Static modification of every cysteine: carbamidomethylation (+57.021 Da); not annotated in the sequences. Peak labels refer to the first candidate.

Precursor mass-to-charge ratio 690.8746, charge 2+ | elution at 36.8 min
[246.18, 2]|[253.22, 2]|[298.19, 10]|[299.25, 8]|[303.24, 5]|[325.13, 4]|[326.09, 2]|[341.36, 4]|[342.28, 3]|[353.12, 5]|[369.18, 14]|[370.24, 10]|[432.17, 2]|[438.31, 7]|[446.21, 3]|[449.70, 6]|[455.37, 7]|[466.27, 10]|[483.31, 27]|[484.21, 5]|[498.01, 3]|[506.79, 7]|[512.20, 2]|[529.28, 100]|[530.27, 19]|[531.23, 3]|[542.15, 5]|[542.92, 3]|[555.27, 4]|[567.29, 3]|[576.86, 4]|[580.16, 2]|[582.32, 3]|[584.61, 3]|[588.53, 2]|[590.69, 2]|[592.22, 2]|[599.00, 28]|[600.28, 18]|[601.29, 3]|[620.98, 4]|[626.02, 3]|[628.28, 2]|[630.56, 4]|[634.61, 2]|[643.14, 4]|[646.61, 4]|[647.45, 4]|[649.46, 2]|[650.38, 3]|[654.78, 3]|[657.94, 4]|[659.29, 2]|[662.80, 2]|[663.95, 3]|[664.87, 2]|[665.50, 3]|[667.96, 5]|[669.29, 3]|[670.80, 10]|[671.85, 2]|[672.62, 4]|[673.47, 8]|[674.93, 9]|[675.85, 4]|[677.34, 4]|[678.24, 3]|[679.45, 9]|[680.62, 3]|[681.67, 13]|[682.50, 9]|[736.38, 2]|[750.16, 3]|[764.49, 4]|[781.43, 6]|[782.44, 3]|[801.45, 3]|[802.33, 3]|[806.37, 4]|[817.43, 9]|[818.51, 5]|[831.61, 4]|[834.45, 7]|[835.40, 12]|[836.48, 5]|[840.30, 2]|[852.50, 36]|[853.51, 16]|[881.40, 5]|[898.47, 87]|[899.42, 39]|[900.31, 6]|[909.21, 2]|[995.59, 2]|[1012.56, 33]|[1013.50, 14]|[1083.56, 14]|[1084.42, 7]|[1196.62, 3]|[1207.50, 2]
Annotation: 303.24: y2 +QR | 432.17: y3 +E | 529.28: y4 +P | 600.28: y5 +A | 801.45: y7 +NS | 898.47: y8 +P | 1012.56: y9 +N | 1083.56: y10 +A | 1196.62: y11 +I | 599.00: y11 2+ | 298.19: b3 +AII | 369.18: b4 +A | 483.31: b5 +N | 781.43: b8 +PNS | 852.50: b9 +A | 582.32: y5-H2O | 881.40: y8-NH3 | 466.27: b5-NH3 | 677.34: b7-NH3 | 764.49: b8-NH3 | 834.45: b9-H2O | 835.40: b9-NH3 | 341.36: a4 | 455.37: a5 | 681.67: precursor-H2O 2+ | 484.21: b5 iso1 | 530.27: y4 iso1 | 601.29: y5 iso1 | 782.44: b8 iso1 | 836.48: b9-NH3 iso1 | 853.51: b9 iso1 | 899.42: y8 iso1 | 1013.50: y9 iso1 | 1084.42: y10 iso1
Ranking:
1. AIIANPNSAPEQR	99%
Intensity explained: 68% | Bonds covered: 9 of 12 | Measured neutral mass: 1379.735 Da

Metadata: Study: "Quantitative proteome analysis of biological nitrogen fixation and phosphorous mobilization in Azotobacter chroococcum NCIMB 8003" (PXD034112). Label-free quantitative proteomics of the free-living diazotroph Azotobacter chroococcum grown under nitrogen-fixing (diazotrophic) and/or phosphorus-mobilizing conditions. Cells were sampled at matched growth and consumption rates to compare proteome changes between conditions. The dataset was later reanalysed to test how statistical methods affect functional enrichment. The protease used was trypsin. Mass spectrometer: Orbitrap Fusion. Fragmentation method: CID. The fragment scans are low resolution (about ±0.5 m/z).